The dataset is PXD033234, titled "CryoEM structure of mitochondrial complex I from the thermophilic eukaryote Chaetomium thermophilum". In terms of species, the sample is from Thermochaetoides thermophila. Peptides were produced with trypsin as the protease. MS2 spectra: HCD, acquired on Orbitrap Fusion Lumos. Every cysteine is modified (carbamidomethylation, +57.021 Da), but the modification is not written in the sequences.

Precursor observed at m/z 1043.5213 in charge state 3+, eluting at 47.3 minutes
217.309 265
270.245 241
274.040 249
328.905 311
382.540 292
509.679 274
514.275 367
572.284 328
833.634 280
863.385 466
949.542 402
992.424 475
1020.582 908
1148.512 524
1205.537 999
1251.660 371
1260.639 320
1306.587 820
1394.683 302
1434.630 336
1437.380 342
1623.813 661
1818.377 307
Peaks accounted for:
y6: 514.28
y9: 863.39
y10: 992.42
y12: 1148.51
y13: 1205.54
y14: 1306.59
y15: 1434.63
y28++: 1394.68
b9: 949.54
b10: 1020.58
Ranked matches: {"RPSILDGPIAPTEYLAQTGGVESMMGGPGAR": 0.90}
Mods: none; Formula: C134H218N38O44S2; Theoretical neutral mass: 3127.5431 Da; Explained intensity: 57%; Bonds covered: 10 of 30; Organism: Chaetomium thermophilum